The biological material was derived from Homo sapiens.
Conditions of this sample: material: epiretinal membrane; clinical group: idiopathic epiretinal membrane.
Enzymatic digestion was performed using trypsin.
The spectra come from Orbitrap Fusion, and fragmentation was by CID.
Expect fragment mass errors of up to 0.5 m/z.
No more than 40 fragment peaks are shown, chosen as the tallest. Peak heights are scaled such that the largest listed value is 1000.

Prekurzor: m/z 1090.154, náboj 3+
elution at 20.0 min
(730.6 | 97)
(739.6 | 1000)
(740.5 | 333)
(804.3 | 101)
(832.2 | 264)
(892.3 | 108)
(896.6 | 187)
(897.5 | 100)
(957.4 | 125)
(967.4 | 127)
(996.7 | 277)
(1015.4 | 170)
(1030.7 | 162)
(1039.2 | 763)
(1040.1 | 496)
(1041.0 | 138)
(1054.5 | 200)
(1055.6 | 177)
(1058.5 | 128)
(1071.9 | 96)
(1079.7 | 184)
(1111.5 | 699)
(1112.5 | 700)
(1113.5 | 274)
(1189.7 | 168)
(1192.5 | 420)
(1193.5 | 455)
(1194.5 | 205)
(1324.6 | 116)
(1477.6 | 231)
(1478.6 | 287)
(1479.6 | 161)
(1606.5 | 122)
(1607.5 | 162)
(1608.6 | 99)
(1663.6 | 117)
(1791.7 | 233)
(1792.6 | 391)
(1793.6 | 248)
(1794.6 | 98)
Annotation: 739.6 [y16 2+]; 804.3 [b18 2+]; 832.2 [y18 2+ or b19 2+]; 892.3 [b11]; 896.6 [b20 2+]; 957.4 [y10]; 1015.4 [y33 3+]; 1039.2 [y22 2+]; 1054.5 [y11]; 1079.7 [b24 2+]; 1111.5 [y12]; 1192.5 [b14]; 1477.6 [y16]; 1606.5 [y35 2+ or b18]; 1663.6 [b19]; 1791.7 [b20]
Assignment: GPAGPP(+15.99)GGP(+15.99)GDKGDP(+15.99)GEDGQPGPDGPPGP(+15.99)AGTTGQR
Chance of being right: 0.15
Alternatives: GPAGP(+15.99)P(+15.99)GGPGDKGDP(+15.99)GEDGQPGPDGPP(+15.99)GPAGTTGQR 0.15
The site of the modification is ambiguous.